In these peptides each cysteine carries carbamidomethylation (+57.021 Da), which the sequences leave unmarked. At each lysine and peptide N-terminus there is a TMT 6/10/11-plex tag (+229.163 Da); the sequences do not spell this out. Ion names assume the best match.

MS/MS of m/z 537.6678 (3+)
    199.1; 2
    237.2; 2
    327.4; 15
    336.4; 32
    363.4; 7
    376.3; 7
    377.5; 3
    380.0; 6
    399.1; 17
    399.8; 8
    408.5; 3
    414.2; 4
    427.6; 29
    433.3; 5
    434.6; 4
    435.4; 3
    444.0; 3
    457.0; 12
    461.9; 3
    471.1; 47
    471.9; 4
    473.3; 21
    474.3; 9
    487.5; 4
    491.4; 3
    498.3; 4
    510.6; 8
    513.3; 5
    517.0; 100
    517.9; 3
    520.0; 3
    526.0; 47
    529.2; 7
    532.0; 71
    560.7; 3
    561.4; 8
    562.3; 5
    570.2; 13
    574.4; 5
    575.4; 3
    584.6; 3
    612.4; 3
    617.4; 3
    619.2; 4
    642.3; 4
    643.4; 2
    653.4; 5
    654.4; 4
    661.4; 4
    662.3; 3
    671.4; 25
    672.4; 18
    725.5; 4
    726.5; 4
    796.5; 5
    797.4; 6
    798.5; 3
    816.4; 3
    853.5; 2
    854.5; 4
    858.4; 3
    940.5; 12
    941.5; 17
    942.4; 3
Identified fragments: 376.3 [y1], 473.3 [y2], 574.4 [y3], 671.4 [y4], 336.4 [y4(2+)], 612.4 [b4], 725.5 [b5], 796.5 [b6], 399.1 [b6(2+)], 853.5 [b7], 427.6 [b7(2+)], 940.5 [b8], 471.1 [b8(2+)], 570.2 [b10(2+)], 653.4 [y4-H2O], 510.6 [b9-H2O(2+)], 513.3 [a3], 532.0 [prec-H2O(3+)], 474.3 [y2 13C]
Likeliest peptide: TPLALAGSPTPK
How sure: secure
Mods: only the fixed ones | Monoisotopic mass: 1609.9809 Da | Bond coverage: 8 of 11 | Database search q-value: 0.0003 | Protein's organism: Homo sapiens | Measured neutral mass: 1609.982 Da

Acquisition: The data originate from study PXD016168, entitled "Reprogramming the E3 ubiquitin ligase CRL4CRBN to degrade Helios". Species sampled: Homo sapiens. Sample details: run type: fraction series; strain: Jurkat; material: cells; health: T-cell acute lymphoblastic leukemia cell line; time: 4 hours; tmt channels: vehicle (DMSO) x3, ALV1 1 µM, ALV2 1 µM; fraction: 5. The protease used was trypsin. Peptides were fragmented with CID and the spectra were recorded on Orbitrap Fusion Lumos. Fragments were measured at unit resolution, so match them within 0.5 m/z.